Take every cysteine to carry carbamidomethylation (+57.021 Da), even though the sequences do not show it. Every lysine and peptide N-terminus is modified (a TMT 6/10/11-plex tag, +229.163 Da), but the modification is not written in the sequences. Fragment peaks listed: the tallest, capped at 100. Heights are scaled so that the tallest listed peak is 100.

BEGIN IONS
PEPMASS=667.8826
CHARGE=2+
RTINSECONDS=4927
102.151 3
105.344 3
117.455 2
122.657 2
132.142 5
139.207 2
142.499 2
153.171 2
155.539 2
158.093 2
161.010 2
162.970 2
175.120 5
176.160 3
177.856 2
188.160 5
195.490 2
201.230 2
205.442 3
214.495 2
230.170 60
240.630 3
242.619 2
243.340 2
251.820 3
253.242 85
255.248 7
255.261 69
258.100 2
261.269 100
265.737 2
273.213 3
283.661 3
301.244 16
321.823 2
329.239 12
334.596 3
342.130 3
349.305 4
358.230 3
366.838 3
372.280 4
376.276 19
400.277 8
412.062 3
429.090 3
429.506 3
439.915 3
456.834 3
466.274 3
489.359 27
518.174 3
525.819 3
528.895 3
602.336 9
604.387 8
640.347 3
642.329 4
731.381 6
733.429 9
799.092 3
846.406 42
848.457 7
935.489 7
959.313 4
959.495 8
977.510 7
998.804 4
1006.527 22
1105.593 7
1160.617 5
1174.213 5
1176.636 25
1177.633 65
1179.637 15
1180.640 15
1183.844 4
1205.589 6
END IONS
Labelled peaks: [(230.170, "whole tag"), (301.244, "a1"), (329.239, "b1"), (372.280, "a2"), (376.276, "y1"), (400.277, "b2"), (489.359, "y2"), (602.336, "b4"), (604.387, "y3"), (731.381, "b5"), (733.429, "y4"), (846.406, "b6"), (848.457, "y5"), (935.489, "y6"), (959.495, "b7"), (1006.527, "y7")]
Call: VASDEDLK, probability 0.99
Modified residues: only the fixed ones | Elemental formula: C52[13C]8H101N11[15N]2O20 | Precursor mass error: +0.9 ppm | Share of listed intensity explained: 32% | Bond coverage: 7 of 7 | Neutral mass: 1333.751 Da

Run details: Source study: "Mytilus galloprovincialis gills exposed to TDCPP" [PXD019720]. Species of origin: Mytilus galloprovincialis. The sample was digested using trypsin. The measurements were made on LTQ Orbitrap Elite.